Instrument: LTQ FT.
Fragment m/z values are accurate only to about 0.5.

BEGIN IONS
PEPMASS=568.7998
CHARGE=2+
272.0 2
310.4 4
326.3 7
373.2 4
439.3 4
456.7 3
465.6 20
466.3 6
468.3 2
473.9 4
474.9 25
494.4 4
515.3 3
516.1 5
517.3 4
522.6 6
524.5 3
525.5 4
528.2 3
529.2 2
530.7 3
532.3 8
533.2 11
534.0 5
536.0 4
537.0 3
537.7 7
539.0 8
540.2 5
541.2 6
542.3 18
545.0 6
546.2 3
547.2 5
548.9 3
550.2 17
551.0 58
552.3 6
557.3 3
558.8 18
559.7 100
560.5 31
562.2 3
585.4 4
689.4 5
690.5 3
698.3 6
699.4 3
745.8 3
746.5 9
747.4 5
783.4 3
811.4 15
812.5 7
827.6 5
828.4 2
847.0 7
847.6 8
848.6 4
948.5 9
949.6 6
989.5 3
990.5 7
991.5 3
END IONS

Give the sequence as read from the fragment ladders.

Precursor: m/z 568.7998; charge: 2+; neutral mass: 1135.585 Da.

y series (read from the C-terminus; start 19.018, water plus a proton):
y2 326.3: +307.3 = a gap that may be C(+57.02) + F, or C(+57.02) + M(+15.99) (this step gives no order)
y3 439.3: +113.0 = L/I
y4 552.3: +113.0 = L/I
y5 689.4: +137.1 = H
y6 746.5: +57.1 = G
y7 847.6: +101.1 = T
y8 948.5: +100.9 = T
Gap from the last y ion to MH+: 188.1 = a gap that may be G + M, or S + T (this step gives no order)

b ladder from the N-terminus, baseline proton = 1.007:
b ion 585.4: +584.4 = a gap that this step does not resolve
b ion 698.3: +112.9 = L/I
b ion 811.4: +113.1 = L/I
Whole peptide (MH+, less water) minus the last b ion: 307.2 = a gap that may be C(+57.02) + F, or C(+57.02) + M(+15.99) (this step gives no order)

Result: <gap 188.1>TTGHLL<gap 307.3>, incomplete where a mass is shown. Leu and Ile weigh the same, so both are written L.

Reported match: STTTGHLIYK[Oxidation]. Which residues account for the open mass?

188.1: ST, 188.080 by calculation
307.3: YK[Oxidation], 307.153 by calculation
Peptide mass: 1135.587 Da (calculated).

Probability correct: 0.99
Labelled peaks:
- b3-H2O, 272.0
- y2, 326.3
- b4-H2O, 373.2
- y3, 439.3
- y8++, 474.9
- y4, 552.3
- parent-H2O++, 559.7
- b6, 585.4
- y5, 689.4
- y5 13C, 690.5
- b7, 698.3
- b7 13C, 699.4
- y6, 746.5
- y6 13C, 747.4
- b8, 811.4
- b8 13C, 812.5
- y7, 847.6
- y7 13C, 848.6
- y8, 948.5
- y8 13C, 949.6